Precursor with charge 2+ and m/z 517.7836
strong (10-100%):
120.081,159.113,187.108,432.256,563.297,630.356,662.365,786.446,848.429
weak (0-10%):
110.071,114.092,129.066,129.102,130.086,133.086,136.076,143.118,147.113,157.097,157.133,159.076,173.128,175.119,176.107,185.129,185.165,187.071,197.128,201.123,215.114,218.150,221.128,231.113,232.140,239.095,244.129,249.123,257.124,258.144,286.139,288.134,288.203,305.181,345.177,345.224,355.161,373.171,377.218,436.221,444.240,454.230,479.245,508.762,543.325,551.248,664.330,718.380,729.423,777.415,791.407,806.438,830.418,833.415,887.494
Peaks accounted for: {"immonium F": 120.081, "y1": 175.119, "a2": 221.128, "b2-H2O": 231.113, "b2": 249.123, "b3-H2O": 288.134, "y2": 288.203, "y5": 543.325, "y6": 630.356, "y7": 729.423, "y8": 786.446, "y9": 887.494}
Candidates:
#1 FTGVSPSALR, fairly confident
Modifications: none
Mass error: -2.9 ppm
Share of listed intensity explained: 14%
Backbone bonds with an ion: 7 of 9
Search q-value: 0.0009
From protein: Mitochondrial proton/calcium exchanger protein (A0A0F7SFT0)
Protein positions: 348-357
Protein's organism: Phaffia rhodozyma
Likely also present: SVGEVMSIGR/2 at m/z 517.77, with b2 187.108, y2 232.140, b3 244.129, y3 345.224, b4 373.171, y4 432.256, y5 563.297, y6 662.365, y7 791.407, y8 848.429

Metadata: The sample was taken from Phaffia rhodozyma. Digestion of the proteins employed trypsin. MS instrument: Q Exactive HF-X | fragmentation: HCD.